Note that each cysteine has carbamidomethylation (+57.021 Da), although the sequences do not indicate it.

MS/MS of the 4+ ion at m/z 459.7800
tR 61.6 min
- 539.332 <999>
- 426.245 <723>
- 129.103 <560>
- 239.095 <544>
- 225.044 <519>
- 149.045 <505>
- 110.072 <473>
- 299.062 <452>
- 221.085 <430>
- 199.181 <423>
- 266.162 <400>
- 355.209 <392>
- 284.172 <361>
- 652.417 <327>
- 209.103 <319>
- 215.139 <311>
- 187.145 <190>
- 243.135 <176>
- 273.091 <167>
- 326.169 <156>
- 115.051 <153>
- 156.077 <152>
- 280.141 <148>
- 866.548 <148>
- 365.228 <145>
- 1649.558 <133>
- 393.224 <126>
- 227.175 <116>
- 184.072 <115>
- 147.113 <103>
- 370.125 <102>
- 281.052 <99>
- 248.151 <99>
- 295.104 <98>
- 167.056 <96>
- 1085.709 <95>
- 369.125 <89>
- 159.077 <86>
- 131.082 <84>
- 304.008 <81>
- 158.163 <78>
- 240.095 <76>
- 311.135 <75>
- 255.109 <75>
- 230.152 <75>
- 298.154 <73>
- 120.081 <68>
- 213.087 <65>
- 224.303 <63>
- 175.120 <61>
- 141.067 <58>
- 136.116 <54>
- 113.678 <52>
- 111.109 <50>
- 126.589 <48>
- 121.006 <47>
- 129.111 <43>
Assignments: [(110.072, "H immonium"), (115.051, "b2"), (129.103, "y1-H2O"), (147.113, "y1"), (184.072, "b3-H2O"), (255.109, "b4-H2O"), (266.162, "y2-H2O"), (280.141, "AAH internal"), (284.172, "y2"), (355.209, "y3"), (393.224, "LAAH internal"), (426.245, "y4"), (539.332, "y5"), (652.417, "y6"), (866.548, "y8")]
Sequence: GGSATKILLETLLLAAHK
Certainty: 0.90
Mods: none | Precursor mass error: +1.6 ppm | Share of listed intensity explained: 43% | Bond coverage: 8 of 17 | From protein: Glucokinase regulatory protein (GCKR, Q14397) | Protein positions: 262-279

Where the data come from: The sample under study is from Homo sapiens. The proteins underwent trypsin digestion. Frag. method: HCD.